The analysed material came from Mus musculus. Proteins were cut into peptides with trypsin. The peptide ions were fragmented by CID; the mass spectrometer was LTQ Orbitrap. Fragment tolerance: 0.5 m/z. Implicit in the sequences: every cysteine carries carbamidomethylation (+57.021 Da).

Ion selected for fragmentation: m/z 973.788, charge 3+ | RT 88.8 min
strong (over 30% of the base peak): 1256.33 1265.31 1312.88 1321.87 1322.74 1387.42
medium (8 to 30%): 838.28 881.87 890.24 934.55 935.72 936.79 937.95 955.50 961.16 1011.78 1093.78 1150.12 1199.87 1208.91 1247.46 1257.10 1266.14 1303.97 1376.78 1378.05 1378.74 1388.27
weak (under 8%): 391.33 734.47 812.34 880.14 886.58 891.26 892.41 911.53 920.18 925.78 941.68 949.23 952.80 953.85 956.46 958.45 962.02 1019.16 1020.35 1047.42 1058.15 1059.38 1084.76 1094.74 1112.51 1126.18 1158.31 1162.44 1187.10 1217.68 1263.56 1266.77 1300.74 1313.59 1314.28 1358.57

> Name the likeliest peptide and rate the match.
* TAFDDAIAELDTLNEDSYKDSTLIMQ 0.99

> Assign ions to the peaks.
- b24++, 1321.87
- b23++, 1265.31
- b25++, 1387.42
- b23-H2O++, 1256.33
- b24-H2O++, 1312.88
- y19++, 1093.78
- b22++, 1208.91
- b25-H2O++, 1378.05
- y20++, 1150.12
- y16++, 936.79
- b13, 1376.78
- b9, 934.55
- b12, 1263.56
- b7, 734.47
- y18++, 1058.15
- b17++, 911.53
- b11, 1162.44
- y3, 391.33
- b21++, 1158.31
- b10, 1047.42